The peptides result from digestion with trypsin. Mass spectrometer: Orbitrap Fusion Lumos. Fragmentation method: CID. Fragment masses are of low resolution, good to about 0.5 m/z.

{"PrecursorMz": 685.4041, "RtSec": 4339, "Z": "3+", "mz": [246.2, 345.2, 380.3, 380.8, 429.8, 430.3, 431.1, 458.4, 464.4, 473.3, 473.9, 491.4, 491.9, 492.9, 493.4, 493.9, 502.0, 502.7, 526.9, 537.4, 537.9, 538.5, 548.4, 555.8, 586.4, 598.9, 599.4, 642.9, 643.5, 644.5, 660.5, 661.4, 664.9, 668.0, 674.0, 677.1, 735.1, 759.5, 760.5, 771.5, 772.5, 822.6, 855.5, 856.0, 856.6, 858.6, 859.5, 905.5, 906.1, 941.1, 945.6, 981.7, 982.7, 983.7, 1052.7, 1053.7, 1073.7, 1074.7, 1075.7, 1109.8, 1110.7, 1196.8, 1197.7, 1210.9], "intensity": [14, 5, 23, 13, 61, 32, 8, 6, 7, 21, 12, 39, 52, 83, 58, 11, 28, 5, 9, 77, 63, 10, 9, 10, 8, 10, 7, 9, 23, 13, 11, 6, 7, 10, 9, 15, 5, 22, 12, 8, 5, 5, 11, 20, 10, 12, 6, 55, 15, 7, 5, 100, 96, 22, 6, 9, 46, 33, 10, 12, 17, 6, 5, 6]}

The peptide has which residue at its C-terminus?
Arginine, written R.

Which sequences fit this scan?
(tmtpro)-ANVAVVSGAPLQGQLVAR (confidence 99%)

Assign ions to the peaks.
y9 981.7, b9++ 537.4, b6++ 429.8, b16++ 905.5, b9 1073.7, y9++ 491.4, b9 iso1 1074.7, b8++ 502.0, y6 643.5, b5++ 380.3, b5 759.5, b2-NH3 or b7++ 473.3, y2 246.2, y6 iso1 644.5, b5 iso1 760.5, b6 858.6, y11 1109.8, b15++ 855.5, b4 660.5, y12++ 598.9, y10++ 526.9, b11++ 642.9, y7 771.5, y5 586.4, y12 1196.8, b6 iso1 859.5, b4 iso1 661.4, y4 458.4, y10 1052.7, b13++ 735.1, b7 945.6, y12 iso1 1197.7, y3 345.2